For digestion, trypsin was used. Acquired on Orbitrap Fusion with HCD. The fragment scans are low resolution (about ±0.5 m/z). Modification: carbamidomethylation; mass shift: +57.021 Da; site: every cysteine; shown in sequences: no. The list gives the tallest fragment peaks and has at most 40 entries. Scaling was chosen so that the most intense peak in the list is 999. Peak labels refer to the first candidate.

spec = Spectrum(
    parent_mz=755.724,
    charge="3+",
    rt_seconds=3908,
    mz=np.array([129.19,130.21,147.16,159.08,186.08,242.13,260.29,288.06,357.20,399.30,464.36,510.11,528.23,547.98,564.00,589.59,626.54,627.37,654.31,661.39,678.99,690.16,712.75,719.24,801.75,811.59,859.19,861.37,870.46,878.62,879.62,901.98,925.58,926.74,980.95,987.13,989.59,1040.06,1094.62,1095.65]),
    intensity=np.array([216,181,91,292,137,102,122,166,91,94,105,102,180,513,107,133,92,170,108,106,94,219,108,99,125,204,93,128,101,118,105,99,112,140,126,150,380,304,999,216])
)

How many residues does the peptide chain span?
It has 19 residues.

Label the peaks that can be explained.
mz,ion
129.19,y(1)-H2O
147.16,y(1)
159.08,immonium W
260.29,y(2)
288.06,b(2)
399.30,b(3)-NH3 or y(6)++
547.98,y(9)++
627.37,b(5)-NH3
661.39,y(11)++ or b(12)-H2O++
690.16,y(12)++
811.59,y(14)++
861.37,y(15)++
870.46,b(7)-NH3
925.58,y(16)++
926.74,y(7)
989.59,y(17)++
1040.06,y(18)++
1094.62,y(9)
1095.65,y(9) isotope

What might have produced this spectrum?
WTQEVNEGKVPAEQYFVLK [almost certain, 99%]